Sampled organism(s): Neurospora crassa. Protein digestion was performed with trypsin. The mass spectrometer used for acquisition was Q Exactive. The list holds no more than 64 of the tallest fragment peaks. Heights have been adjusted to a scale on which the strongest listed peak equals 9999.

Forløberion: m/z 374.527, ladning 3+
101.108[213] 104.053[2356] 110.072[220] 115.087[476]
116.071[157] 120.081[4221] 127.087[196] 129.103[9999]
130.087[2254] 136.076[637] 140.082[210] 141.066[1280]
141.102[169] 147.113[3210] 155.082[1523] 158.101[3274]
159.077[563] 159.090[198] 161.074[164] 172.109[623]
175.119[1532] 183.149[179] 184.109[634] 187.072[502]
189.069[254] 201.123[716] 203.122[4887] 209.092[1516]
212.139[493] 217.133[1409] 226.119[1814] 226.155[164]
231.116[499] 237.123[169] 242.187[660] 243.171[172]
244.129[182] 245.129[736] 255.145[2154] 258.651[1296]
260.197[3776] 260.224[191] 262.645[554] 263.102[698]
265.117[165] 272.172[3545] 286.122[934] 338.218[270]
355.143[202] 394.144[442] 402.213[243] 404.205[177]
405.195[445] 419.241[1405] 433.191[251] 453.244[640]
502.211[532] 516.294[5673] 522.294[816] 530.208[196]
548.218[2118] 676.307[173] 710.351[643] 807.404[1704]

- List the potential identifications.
  ADKPGMFDLK
Certainty: secure

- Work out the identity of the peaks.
  y1 +K at 147.113; y2 +L at 260.197; y4 +FD at 522.294; y6 +GM at 710.351; y7 +P at 807.404; y7^2+ at 404.205; b2 +AD at 187.072; y1-H2O at 129.103; y1-NH3 at 130.087; y2-H2O at 242.187; y2-NH3 at 243.171; b5-H2O^2+ at 226.119; a2 at 159.077; int PGM at 286.122; int MFD at 394.144; int PGMF at 433.191; int PGMFD at 548.218; Imm-K at 101.108; Imm-M at 104.053; Imm-F at 120.081